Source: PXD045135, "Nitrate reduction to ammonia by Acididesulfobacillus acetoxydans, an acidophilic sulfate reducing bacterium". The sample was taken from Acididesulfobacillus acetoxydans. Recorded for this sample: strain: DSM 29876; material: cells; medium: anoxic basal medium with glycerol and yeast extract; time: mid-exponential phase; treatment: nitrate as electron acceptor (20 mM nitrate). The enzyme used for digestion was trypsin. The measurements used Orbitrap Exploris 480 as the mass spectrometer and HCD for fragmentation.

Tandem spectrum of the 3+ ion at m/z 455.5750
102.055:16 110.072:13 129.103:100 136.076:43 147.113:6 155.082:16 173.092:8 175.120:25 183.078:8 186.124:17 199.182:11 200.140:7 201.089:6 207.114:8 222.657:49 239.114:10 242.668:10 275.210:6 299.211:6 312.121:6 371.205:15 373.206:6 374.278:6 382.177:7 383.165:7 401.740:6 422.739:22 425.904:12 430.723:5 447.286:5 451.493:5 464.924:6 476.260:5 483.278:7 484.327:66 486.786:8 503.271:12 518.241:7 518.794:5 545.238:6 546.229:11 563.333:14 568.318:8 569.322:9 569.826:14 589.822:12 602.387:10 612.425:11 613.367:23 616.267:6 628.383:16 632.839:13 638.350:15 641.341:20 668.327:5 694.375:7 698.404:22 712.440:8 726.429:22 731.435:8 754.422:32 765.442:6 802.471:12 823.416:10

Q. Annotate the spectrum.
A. y1 (147.113); y2 (275.210); y3 (374.278); y5 (602.387); y6 (731.435); y7 (802.471); y7^2 (401.740); y8^2 (483.278); y9^2 (518.794); y1-18 (129.103); b2-17 (183.078); b3-17 (312.121); b4-18 (382.177); b4-17 (383.165); b5-18 (545.238); b5-17 (546.229); b6-18 (616.267); imm(E) (102.055); imm(Y) (136.076)

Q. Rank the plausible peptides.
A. QAEAYAEDIVKK
Reliability: 99%
Apparently also in the isolation window: GRLEQGLKPVIR, charge 3, m/z 455.95; its peaks: y1 (175.120); y4 (484.327); y5 (612.425); b6 (641.341); b7 (754.422)